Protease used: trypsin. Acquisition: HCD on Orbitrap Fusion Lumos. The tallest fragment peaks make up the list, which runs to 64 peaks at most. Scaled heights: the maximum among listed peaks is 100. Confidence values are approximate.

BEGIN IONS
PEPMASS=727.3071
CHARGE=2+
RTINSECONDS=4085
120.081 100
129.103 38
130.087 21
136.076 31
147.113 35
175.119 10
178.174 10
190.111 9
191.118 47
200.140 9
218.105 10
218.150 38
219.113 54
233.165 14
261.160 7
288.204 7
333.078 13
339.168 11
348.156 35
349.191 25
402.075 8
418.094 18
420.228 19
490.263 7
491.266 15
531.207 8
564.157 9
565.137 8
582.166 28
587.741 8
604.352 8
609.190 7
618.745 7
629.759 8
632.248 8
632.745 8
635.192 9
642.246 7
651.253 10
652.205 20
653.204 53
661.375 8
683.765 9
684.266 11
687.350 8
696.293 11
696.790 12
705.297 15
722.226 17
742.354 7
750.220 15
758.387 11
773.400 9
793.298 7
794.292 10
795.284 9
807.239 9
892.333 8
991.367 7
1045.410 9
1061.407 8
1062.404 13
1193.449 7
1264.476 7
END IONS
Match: unidentified
Observed mass: 1452.600 Da